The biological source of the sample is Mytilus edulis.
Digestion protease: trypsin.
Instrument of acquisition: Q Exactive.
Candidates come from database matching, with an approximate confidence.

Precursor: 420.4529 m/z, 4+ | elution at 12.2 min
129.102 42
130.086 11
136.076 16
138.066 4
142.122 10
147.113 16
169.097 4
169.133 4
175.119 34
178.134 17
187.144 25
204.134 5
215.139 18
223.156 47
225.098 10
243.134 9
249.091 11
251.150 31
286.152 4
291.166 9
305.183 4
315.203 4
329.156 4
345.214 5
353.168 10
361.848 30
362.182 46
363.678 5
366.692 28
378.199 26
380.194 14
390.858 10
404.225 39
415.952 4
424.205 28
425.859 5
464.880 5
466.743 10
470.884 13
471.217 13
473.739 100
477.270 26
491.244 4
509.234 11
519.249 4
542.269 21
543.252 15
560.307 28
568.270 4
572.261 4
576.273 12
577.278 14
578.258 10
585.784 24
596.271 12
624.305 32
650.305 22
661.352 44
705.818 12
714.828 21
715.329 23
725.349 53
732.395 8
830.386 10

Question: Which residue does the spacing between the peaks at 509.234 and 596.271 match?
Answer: Here the gap is 87.037, a match for serine (S) with its residue mass of 87.032.

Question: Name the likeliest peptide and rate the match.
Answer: HIEESHVDRGDTQR
Assignment confidence: high

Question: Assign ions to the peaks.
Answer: [(175.119, "y(1)"), (215.139, "int(IE-CO)"), (223.156, "a(2)"), (225.098, "int(SH)"), (243.134, "int(IE)"), (251.150, "b(2)"), (286.152, "y(2)-NH3"), (329.156, "int(DRG)"), (361.848, "y(9)(3+)"), (362.182, "b(3)-H2O"), (366.692, "y(6)(2+)"), (380.194, "b(3)"), (390.858, "y(10)(3+)"), (404.225, "y(3)"), (415.952, "precursor-H2O(4+)"), (424.205, "y(7)(2+)"), (425.859, "b(11)(3+)"), (473.739, "y(8)(2+)"), (509.234, "b(4)"), (519.249, "y(4)"), (542.269, "y(9)(2+)"), (568.270, "a(5)"), (572.261, "b(10)-NH3(2+)"), (576.273, "y(5)"), (578.258, "b(5)-H2O"), (585.784, "y(10)(2+)"), (596.271, "b(5)"), (650.305, "y(11)(2+)"), (705.818, "y(12)-H2O(2+)"), (714.828, "y(12)(2+)"), (715.329, "y(12)(2+)+i")]

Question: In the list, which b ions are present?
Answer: b2, b3, b4, b5 and b11.

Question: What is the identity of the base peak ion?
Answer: The signal at m/z 473.739 corresponds to y(8)(2+), namely the last 8 residues (VDRGDTQR), charge 2+.